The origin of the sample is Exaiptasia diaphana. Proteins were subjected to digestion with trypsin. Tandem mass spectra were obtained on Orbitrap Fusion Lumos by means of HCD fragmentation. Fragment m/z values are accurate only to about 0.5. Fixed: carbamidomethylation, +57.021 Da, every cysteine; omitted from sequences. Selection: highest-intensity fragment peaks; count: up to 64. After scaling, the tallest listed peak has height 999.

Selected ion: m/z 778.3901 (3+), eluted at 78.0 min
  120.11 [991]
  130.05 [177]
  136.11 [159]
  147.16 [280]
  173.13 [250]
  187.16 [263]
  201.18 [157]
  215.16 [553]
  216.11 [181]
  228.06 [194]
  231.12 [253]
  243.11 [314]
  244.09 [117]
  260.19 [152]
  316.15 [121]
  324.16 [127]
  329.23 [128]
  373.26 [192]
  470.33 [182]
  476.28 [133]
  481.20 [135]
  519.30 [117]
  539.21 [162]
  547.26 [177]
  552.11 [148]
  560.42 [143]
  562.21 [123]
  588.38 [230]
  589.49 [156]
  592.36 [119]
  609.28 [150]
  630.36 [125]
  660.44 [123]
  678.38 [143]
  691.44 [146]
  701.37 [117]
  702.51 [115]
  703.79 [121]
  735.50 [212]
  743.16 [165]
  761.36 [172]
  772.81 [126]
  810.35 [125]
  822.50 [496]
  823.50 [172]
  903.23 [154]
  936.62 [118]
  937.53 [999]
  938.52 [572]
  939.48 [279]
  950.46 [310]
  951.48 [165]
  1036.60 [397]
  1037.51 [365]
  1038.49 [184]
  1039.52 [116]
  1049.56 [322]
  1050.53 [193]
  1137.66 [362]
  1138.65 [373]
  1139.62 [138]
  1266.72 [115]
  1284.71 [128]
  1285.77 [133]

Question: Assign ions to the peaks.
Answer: y1 +K = 147.16 | y2 +I = 260.19 | y3 +L = 373.26 | y3^2+ = 187.16 | y5 +SQ = 588.38 | y6 +F = 735.50 | y7 +S = 822.50 | y8 +D = 937.53 | y9 +V = 1036.60 | y10 +T = 1137.66 | y11 +F = 1284.71 | b2 +EI = 243.11 | b4 +VQ = 470.33 | b8 = 950.46 | b9 +V = 1049.56 | y10-H2O^2+ = 560.42 | y11-H2O = 1266.72 | b3-H2O = 324.16 | a2 = 215.16 | immonium F = 120.11 | immonium Y = 136.11 | y7 iso1 = 823.50 | y8 iso1 = 938.52 | b8 iso1 = 951.48 | b9 iso1 = 1050.53

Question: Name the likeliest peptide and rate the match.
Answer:
- EIVQSYDDVFTVDSFSQLIK (confident, 99%)

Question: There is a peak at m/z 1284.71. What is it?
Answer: At m/z 1284.71 the ion is y11, which denotes the last 11 residues (FTVDSFSQLIK), charge 1+.

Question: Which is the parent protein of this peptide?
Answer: Collagen alpha-4(VI) chain-like (A0A913Y640), residues 1416 to 1435; number of other genes with the same peptide: 4.

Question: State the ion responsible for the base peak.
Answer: That peak, m/z 937.53, is y8: the last 8 residues (DSFSQLIK), charge 1+.